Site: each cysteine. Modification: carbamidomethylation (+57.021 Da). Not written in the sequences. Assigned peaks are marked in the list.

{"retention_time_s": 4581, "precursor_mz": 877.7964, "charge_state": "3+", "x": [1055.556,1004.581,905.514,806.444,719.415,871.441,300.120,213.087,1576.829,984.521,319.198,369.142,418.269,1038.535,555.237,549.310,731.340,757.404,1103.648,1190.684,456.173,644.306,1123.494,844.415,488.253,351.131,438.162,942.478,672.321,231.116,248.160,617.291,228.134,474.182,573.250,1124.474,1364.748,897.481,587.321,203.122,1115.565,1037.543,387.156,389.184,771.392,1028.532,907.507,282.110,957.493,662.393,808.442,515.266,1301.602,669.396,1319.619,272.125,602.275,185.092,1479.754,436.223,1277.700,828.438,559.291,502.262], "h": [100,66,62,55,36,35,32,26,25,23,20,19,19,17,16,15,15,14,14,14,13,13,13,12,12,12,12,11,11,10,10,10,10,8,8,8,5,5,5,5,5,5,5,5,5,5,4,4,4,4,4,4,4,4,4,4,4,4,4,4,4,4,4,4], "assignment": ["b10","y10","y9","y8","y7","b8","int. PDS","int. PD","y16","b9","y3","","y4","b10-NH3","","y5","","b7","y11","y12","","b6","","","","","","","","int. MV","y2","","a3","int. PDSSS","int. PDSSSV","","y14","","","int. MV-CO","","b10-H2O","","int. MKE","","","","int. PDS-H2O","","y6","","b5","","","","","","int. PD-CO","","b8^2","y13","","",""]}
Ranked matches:
1. TGPMKEINLAPDSSSVVVSGLMVATK | confident, 99%
Theoretical neutral mass: 2630.3659 Da
Precursor error: +0.5 ppm
Intensity explained: 74%
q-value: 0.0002
Protein: Fibronectin (FN1, P02751)
Position in protein: 1853-1878

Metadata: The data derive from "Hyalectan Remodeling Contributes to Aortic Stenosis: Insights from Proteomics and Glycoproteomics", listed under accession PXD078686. Source species: Homo sapiens. Enzyme used for proteolysis: trypsin. MS2 spectra: HCD, acquired on Q Exactive HF.